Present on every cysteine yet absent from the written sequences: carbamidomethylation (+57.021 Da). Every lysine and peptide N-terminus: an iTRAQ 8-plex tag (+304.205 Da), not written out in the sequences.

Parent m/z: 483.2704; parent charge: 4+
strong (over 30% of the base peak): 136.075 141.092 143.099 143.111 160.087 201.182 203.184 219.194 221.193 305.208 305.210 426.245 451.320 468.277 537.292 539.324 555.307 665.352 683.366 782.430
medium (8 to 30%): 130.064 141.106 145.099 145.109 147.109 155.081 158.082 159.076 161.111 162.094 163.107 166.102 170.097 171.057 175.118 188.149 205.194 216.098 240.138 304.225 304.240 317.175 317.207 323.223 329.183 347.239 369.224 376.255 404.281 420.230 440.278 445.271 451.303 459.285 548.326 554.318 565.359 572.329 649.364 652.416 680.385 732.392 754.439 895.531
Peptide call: YSQVLANGLDNK
Conf.: probable, 90%
Modified residues: only the fixed ones
Molecular formula: C71[13C]14H140N22[15N]2O26
Precursor error: -13.2 ppm
Intensity explained: 35%
Bond coverage: 8 of 11
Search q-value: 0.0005
Neutral mass: 1929.052 Da
Order not shown by the fragments: A6-L9
Explained peaks: {"b3": 683.366, "b1": 468.277, "immonium Y": 136.075, "y1": 451.320, "b4": 782.430, "tag ion": 305.210, "b2-H2O": 537.292, "b3-H2O": 665.352, "b2": 555.307, "a1": 440.278, "y2": 565.359, "y3": 680.385, "y2-NH3": 548.326, "a4": 754.439, "b5": 895.531}

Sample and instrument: Source species: Mus musculus. Conditions of this sample: material: cultured fibroblast cells; time: 24 h treatment; medium: DMEM with 10% fetal bovine serum; mixed in run: normal NIH-3T3 and Ras-transformed NIH-3T3 cells treated with vehicle (DMSO), geldanamycin, PU-H71 or pochoxime A. Protease used: trypsin. Data acquired on TripleTOF 5600.